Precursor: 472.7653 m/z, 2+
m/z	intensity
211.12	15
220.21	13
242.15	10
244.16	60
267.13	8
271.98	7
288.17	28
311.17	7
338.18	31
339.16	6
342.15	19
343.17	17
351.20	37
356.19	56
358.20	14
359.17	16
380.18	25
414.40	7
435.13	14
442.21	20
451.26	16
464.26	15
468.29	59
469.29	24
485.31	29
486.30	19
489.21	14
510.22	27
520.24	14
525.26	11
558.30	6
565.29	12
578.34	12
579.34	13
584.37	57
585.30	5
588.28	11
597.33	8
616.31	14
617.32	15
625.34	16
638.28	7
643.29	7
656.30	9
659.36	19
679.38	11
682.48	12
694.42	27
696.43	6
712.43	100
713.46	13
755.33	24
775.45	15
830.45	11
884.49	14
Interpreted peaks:
244.16 → y2
485.31 → y4
584.37 → y5
712.43 → y6
588.28 → b5
356.19 → internal-QVQ
359.17 → internal-MQV
Match: TMQVQLPK
Probability: 98%
PTMs: none
Chemical formula: C41H73N11O12S
Monoisotopic mass: 943.5161 Da
Precursor error: -0.0 ppm
Intensity explained: 30%
Order not shown by the fragments: T1-M2, P7-K8

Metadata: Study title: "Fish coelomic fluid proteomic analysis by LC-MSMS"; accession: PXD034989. The study characterises the proteome of rainbow trout coelomic fluid and looks for proteins that explain why salmonid eggs stay viable after ovulation. Coelomic fluid from three salmonid species was compared with ovarian fluid from non-salmonid fishes. Rainbow trout coelomic fluid was also fractionated by gel filtration and anion exchange, and the fractions that preserved egg viability were analysed. Digestion enzyme: trypsin. Acquisition instrument: timsTOF Pro.